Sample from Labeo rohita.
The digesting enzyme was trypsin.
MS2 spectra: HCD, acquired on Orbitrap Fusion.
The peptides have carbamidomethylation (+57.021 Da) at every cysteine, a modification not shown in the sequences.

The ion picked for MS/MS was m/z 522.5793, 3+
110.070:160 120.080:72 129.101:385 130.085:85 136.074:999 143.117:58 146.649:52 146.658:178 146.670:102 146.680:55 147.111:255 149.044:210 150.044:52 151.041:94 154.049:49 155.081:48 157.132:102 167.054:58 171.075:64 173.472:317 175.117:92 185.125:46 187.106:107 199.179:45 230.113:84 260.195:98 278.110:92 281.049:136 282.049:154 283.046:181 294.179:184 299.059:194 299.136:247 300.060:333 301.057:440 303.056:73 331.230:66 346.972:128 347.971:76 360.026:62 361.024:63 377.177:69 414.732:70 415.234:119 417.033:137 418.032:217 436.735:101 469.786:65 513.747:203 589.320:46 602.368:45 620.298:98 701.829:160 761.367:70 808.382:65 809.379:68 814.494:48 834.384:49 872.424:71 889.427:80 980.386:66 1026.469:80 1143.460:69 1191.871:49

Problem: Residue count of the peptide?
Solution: It contains 13 residues.

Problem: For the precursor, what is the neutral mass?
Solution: It comes to 1564.716 Da, via (m/z − 1.00728) × 3.

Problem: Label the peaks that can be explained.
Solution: y1 +K at 147.111; y2 +L at 260.195; y3 +A at 331.230; y5 +EE at 589.320; y7 +GD at 761.367; y8 +Q at 889.427; y9 +H at 1026.469; y9++ at 513.747; y11++ +NV at 620.298; y12++ +Y at 701.829; y1-H2O at 129.101; y1-NH3 at 130.085; a2 at 299.136; internal YNV at 377.177; imm H at 110.070; imm Y at 136.074

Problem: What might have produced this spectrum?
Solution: YYNVHQGDEEALK
Probability: 0.99
Close rivals: none